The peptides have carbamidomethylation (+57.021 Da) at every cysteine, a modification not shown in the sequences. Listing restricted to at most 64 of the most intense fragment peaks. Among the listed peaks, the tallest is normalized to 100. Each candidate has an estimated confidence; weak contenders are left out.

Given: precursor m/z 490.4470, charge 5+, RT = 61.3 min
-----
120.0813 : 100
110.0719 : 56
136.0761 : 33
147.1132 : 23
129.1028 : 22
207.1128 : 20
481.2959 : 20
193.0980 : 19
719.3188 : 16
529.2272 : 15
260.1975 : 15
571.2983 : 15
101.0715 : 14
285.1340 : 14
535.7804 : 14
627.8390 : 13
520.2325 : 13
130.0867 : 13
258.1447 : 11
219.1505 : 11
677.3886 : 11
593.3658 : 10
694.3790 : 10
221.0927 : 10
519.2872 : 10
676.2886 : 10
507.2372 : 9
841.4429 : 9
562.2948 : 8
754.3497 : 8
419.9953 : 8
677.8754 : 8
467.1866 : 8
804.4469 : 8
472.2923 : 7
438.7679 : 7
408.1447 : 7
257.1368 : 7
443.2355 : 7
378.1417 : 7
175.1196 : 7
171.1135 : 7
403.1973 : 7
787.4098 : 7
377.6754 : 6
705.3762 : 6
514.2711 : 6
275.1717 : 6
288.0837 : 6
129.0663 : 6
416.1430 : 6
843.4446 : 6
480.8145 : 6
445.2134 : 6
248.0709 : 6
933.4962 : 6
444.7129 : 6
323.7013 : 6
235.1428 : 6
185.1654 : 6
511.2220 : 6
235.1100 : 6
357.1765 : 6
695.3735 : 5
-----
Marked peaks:
101.0715	imm(Q)
110.0719	imm(H)
120.0813	imm(F)
129.0663	int GA
129.1028	y(1)-H2O
130.0867	y(1)-NH3
136.0761	imm(Y)
147.1132	y(1)
171.1135	b(2)
193.0980	int GY-CO
221.0927	int GY
258.1447	y(2)-NH3
275.1717	y(2)
288.0837	int DGD
357.1765	b(4)
511.2220	b(6)-H2O
529.2272	b(6)
535.7804	y(9)++
562.2948	y(10)-H2O++
571.2983	y(10)++
627.8390	y(11)++
676.2886	b(7)
705.3762	y(6)
787.4098	y(14)++
804.4469	y(7)
933.4962	y(8)
Assignment: LGADGDFAQGYVIAHEVGHHVQK
Confidence: almost certain, 99%
Modifications: none
Formula: C109H162N32O33
Calculated mass: 2447.1982 Da
Precursor error: +0.2 ppm
Share of listed intensity explained: 57%
Cleavages seen: 13 of 22
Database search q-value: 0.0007
Neutral mass: 2447.199 Da
Stretches of unproven order: L1-G2, A3-D4, G5-D6, A8-Q9, G10-V12, G18-V21

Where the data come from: The enzyme used for digestion was trypsin. Mass spectrometer Q Exactive HF, fragmentation HCD.